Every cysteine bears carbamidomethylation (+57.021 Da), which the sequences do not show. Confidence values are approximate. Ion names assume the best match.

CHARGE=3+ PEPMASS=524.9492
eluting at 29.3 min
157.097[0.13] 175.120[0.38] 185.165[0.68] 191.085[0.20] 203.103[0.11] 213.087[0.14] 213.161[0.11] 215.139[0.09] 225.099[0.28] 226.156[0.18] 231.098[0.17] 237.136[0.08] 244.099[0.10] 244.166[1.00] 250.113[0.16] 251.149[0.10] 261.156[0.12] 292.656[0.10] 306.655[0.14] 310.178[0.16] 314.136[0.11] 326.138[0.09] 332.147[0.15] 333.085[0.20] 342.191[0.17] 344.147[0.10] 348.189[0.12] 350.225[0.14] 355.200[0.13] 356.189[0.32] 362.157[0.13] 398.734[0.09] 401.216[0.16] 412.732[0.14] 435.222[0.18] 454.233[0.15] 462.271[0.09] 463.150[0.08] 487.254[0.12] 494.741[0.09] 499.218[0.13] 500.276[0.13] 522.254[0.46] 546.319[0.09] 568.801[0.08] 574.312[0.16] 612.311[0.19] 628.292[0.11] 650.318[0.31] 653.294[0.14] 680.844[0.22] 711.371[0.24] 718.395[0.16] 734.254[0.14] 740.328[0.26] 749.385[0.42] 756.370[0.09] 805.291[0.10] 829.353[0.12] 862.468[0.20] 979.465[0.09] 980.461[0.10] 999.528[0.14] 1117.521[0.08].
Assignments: 244.17 is y2+ +PK; 487.25 is y4+ +NE; 650.32 is y5+ +Y; 749.39 is y6+ +V; 862.47 is y7+ +L; 999.53 is y8+ +H; 568.80 is y9++ +H; 612.31 is y10++ +S; 680.84 is y11++ +H; 454.23 is y11+++; 213.16 is b2+ +LV; 350.23 is b3+ +H; 574.31 is b5+ +SH; 711.37 is b6+ +H; 356.19 is b6++; 412.73 is b7++ +L; 462.27 is b8++ +V; 226.16 is y2-H2O+; 355.20 is y3-H2O+; 185.17 is a2+; 546.32 is a5+; 225.10 is int HS; 237.14 is int VH; 251.15 is int HL; 344.15 is int HSH-H2O; 362.16 is int HSH; 499.22 is int HSHH
Putative peptide: LVHSHHLVYNEPK
Conf.: 0.99
Elemental formula: C72H109N21O19
Calculated monoisotopic mass: 1571.8209 Da
Mass error: +3.1 ppm
Explained intensity: 52%
Cleavages seen: 9 of 12
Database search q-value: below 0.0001
From protein: Flavin-containing monooxygenase (FMO1, D7PGZ3)
Taxon: Bombyx mori

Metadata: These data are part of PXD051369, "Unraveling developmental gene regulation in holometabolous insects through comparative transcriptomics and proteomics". Taxon: Bombyx mori. Conditions of this sample: material: whole animal; time: pupa, day 3 post-pupation; stage: pupa. The peptides come from proteins digested with trypsin. Note that the data were acquired on Orbitrap Exploris 480 with HCD fragmentation.